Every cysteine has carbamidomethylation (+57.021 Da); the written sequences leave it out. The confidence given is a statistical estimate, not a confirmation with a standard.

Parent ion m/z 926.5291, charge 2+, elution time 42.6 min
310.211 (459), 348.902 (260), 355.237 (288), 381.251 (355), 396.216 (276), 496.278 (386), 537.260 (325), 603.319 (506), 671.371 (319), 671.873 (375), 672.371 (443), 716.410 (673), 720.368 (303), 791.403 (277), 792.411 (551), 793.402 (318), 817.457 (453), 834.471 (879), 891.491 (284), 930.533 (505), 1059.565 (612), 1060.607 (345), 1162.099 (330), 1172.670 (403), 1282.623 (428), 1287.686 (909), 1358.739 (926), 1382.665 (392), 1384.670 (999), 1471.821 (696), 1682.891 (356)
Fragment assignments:
310.211	internal-PVL
381.251	b4+
496.278	internal-PVLAD
603.319	y6+
716.410	y7+
817.457	y8+
834.471	y16++
930.533	y9+
1059.565	y10+
1172.670	y11+
1287.686	y12+
1358.739	y13+
1471.821	y14+
Peptide candidates:
1. LAPVLADLELTLATQAGR	0.99
PTMs: none; Monoisotopic mass: 1851.0466 Da; Precursor error: -1.6 ppm; Share of listed intensity explained: 53%; Backbone bonds with an ion: 10 of 17; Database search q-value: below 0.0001; Protein's organism: Myxococcus xanthus; Neutral mass: 1851.044 Da

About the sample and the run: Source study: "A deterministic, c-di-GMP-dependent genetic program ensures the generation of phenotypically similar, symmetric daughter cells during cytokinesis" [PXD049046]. Sampled organism(s): Myxococcus xanthus. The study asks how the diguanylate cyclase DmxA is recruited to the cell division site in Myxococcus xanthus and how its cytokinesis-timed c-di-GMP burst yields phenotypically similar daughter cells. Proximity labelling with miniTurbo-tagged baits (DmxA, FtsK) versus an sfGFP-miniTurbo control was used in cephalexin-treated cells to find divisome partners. Digested with trypsin. Instrument: Orbitrap Exploris 480, HCD.